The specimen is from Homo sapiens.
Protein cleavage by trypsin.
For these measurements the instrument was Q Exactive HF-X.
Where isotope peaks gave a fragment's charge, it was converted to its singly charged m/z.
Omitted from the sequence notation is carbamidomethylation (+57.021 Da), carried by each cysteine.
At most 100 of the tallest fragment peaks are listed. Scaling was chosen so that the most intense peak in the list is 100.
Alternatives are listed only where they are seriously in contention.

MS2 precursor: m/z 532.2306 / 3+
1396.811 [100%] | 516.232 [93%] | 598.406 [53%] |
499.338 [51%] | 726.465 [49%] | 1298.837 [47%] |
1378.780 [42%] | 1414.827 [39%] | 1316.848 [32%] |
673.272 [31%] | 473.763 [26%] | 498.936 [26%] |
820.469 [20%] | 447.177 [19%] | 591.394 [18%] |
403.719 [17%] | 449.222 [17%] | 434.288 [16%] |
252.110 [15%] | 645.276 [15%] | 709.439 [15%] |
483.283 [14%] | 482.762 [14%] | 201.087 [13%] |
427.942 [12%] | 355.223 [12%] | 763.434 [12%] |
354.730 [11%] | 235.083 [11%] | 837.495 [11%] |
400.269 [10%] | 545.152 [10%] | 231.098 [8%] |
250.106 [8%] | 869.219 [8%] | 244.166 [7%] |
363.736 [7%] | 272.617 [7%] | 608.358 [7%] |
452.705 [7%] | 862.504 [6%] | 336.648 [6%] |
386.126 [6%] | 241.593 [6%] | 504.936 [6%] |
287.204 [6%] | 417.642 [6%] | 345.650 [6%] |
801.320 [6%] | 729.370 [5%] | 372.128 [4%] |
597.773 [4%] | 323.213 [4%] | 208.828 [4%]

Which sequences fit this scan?
NHGS[Phospho]S[Phospho]PEQVVRPK
Confidence: high, 99%

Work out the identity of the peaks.
235.083 b2-NH3, 244.166 y2, 252.110 b2, 355.223 y6-NH3²⁺, 363.736 y6²⁺, 386.126 b7-H3PO4²⁺, 400.269 y3, 499.338 y4, 545.152 b5-H3PO4, 598.406 y5, 709.439 y6-NH3, 726.465 y6, 837.495 y7-H2O, 869.219 b7

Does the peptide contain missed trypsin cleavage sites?
None were missed.

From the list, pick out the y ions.
y2, y3, y4, y5 and y6.

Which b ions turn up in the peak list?
b2 and b7.